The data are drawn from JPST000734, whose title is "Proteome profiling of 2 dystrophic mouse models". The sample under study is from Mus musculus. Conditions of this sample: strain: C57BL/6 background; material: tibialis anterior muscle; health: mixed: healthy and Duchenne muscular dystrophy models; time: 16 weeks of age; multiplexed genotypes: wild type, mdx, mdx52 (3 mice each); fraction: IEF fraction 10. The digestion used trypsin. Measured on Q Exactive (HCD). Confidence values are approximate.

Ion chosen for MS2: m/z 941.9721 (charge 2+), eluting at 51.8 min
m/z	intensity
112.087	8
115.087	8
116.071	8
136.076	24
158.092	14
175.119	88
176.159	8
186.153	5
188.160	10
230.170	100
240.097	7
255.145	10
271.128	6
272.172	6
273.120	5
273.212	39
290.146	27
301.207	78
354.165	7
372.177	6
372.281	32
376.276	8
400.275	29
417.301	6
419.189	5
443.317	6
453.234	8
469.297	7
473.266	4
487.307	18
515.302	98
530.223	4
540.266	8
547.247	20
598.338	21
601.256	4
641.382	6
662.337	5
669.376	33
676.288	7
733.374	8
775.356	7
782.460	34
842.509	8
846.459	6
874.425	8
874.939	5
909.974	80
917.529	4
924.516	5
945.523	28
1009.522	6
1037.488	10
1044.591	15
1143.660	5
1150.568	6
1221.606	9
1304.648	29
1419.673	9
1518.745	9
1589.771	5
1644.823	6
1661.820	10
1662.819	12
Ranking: {"[+229.1629]-AVDM[+15.9949]ALYVVEQEDR": 0.99}
Theoretical neutral mass: 1881.9345 Da
Precursor error: -2.6 ppm
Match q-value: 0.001
Protein match: Lysophosphatidic acid phosphatase type 6 (Acp6, Q8BP40)
Protein positions: 273-286
Organism: Mus musculus
Fragment assignments:
tag ion: 230.170
b3: 515.302
y1: 175.119
precursor-CH4SO++: 909.974
b1: 301.207
a1: 273.212
b6-CH4SO: 782.460
b5-CH4SO: 669.376
a2: 372.281
b2: 400.275
y11-CH4SO: 1304.648
b7-CH4SO: 945.523
y2: 290.146
immonium Y: 136.076
b4-CH4SO: 598.338
y4: 547.247
a3: 487.307
b8-CH4SO: 1044.591
y1-NH3: 158.092
y8: 1037.488
y10: 1221.606
y12-CH4SO: 1419.673
y13-CH4SO: 1518.745
immonium R-NH3: 112.087
y7: 874.425
b5: 733.374
y6: 775.356
y5: 676.288
b13-CH4SO: 1644.823
y9: 1150.568
b7: 1009.522
b6: 846.459
b4: 662.337
y2-NH3: 273.120
y3: 419.189
b9-CH4SO: 1143.660
y4-NH3: 530.223